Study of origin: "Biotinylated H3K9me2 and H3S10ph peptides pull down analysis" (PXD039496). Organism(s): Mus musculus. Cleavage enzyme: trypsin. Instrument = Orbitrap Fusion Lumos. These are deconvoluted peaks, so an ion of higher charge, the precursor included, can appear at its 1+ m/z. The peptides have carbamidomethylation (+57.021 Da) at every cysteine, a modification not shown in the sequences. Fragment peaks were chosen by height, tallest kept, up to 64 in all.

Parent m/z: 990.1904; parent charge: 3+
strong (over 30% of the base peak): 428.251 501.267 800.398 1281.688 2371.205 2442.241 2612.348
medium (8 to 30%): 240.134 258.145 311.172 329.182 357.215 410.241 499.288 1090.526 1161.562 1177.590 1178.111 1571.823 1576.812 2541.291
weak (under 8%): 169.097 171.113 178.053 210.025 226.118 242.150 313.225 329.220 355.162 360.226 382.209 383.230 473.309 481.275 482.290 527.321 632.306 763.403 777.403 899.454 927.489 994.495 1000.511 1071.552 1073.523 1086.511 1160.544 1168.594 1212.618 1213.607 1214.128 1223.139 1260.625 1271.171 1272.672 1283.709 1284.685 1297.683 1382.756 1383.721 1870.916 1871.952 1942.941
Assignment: VSAVAVAPTSVHSSVGHTPIATVPAMPQEK - 90%
Modified residues: none
Elemental formula: C130H214N36O41S
Error: +0.2 ppm
Bond coverage: 13 of 29
Protein: Ribosome-binding protein 1 (Rrbp1, Q99PL5)
Residues: 102-131
Residues whose order the peaks leave open: V1-A3, P8-V15, G16-T18, P19-I20, P24-A25, P27-K30
Assigned peaks: [(169.097, "b2-H2O"), (171.113, "internal AV"), (226.118, "internal PQ"), (240.134, "b3-H2O"), (242.150, "internal AVA"), (258.145, "b3"), (329.182, "internal SAVA"), (329.220, "a4"), (355.162, "internal PQE"), (357.215, "b4"), (383.230, "internal TPIA"), (410.241, "b5-H2O"), (428.251, "b5"), (501.267, "y4"), (527.321, "b6"), (632.306, "y5"), (800.398, "y7"), (899.454, "y8"), (1000.511, "y9"), (1071.552, "y10"), (1177.590, "y23-NH3(2+)"), (1212.618, "y24-H2O(2+)"), (1271.171, "y25(2+)"), (1281.688, "y12"), (1297.683, "y26-H2O(2+)"), (1576.812, "y15"), (2371.205, "y23"), (2442.241, "y24"), (2541.291, "y25"), (2612.348, "y26")]